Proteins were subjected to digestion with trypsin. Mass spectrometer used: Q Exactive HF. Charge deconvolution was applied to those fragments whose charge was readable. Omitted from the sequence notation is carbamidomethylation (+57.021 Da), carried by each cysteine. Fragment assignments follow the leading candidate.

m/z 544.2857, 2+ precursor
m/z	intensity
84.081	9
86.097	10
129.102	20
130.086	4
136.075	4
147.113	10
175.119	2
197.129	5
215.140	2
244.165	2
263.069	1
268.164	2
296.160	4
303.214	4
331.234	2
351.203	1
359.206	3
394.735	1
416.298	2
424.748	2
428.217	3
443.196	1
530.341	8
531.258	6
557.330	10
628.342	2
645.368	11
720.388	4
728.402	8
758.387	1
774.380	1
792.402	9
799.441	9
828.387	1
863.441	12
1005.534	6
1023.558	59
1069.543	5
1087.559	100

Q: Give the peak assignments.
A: 1087.559 = p; 129.102 = y1-H2O; 863.441 = y7; 645.368 = y5; 86.097 = immonium L/I; 147.113 = y1; 792.402 = y6; 84.081 = immonium K-NH3; 799.441 = y7-CH4SO; 728.402 = y6-CH4SO; 530.341 = y4; 197.129 = a2; 130.086 = y1-NH3; 296.160 = b3; 303.214 = y2; 628.342 = y5-NH3; 416.298 = y3; 268.164 = a3; 443.196 = b4

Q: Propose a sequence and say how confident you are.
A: (-17.03)-QLAM(+15.99)DNIRK (probable, 90%)

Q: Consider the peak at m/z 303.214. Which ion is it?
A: m/z: 303.214 | Ion: y2 | Description: the last 2 residues (RK), charge 1+

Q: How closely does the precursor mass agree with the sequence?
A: The expected m/z is 544.2819, making the error +7.0 ppm.